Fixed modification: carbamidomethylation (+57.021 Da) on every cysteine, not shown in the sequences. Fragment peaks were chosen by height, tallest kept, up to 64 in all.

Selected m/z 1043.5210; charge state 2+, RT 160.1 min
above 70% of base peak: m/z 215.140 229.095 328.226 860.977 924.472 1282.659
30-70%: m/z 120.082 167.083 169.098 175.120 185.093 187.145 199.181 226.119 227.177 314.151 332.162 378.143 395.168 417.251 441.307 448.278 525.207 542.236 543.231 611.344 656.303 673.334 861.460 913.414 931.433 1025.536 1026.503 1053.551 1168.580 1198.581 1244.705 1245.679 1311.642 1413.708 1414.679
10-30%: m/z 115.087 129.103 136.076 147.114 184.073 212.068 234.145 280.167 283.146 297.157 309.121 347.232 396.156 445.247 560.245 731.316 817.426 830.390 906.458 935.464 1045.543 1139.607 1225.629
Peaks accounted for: 120.082: imm(F), 129.103: y1-H2O, 136.076: imm(Y), 147.114: y1, 212.068: b2-NH3, 229.095: b2, 234.145: y2, 309.121: b3-NH3, 314.151: int PSF-H2O, 332.162: int PSF, 347.232: y3, 395.168: b4-H2O, 396.156: b4-NH3, 445.247: int PSFI, 448.278: y4, 542.236: b5-H2O, 543.231: b5-NH3, 560.245: b5, 611.344: y5, 656.303: b6-NH3, 673.334: b6, 906.458: y8-H2O, 924.472: y8, 1025.536: y9, 1225.629: y11, 1282.659: y12, 1413.708: y13
Putative peptide: NNPSFIMGSITPTDYTLSK
Confidence: 0.99
Elemental formula: C92H144N22O31S; Calculated monoisotopic mass: 2085.0089 Da; Mass error: +8.9 ppm; Matched intensity: 44%; Source protein: Metallophosphoesterase 1 (MPPE1, Q53F39); Measured neutral mass: 2085.027 Da; Stretches of unproven order: P3-F5, S9-I10, P12-D14

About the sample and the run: Sampled organism(s): Homo sapiens. Proteins analysed by LC-MS/MS on a Q Exactive. The protease here was trypsin. Fragmentation was done with HCD.